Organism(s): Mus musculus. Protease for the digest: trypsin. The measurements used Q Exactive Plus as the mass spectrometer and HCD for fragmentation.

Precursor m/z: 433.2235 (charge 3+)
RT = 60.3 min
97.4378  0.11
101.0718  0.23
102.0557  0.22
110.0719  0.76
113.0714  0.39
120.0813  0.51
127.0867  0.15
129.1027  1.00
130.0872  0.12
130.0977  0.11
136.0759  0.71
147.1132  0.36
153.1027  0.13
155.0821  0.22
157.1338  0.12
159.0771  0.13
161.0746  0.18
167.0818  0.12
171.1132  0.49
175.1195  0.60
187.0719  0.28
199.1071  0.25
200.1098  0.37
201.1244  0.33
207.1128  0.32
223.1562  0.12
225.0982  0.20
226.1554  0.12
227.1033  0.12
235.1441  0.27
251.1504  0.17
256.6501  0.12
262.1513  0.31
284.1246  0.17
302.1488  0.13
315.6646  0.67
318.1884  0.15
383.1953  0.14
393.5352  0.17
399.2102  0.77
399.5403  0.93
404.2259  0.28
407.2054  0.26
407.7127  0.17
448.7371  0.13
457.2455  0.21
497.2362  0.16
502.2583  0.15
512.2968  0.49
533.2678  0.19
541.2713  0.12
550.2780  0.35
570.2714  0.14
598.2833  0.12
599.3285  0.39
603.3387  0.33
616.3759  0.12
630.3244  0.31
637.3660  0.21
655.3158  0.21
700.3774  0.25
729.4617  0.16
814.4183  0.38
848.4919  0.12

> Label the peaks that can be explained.
175.1195 = y1; 262.1513 = y2; 399.2102 = y3; 200.1098 = y3^2+; 512.2968 = y4; 256.6501 = y4^2+; 599.3285 = y5; 700.3774 = y6; 814.4183 = y7; 407.7127 = y7^2+; 457.2455 = y8^2+; 550.2780 = y10^2+; 399.5403 = y11^3+; 199.1071 = b2; 598.2833 = b6; 448.7371 = y8-17^2+; 541.2713 = y10-18^2+; 171.1132 = a2; 284.1246 = internal PGE; 383.1953 = internal PGEV; 497.2362 = internal PGEVN; 102.0557 = imm(E); 110.0719 = imm(H)

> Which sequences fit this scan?
TPGEVNTSLHSR
Confidence: very strong
Close rivals: none found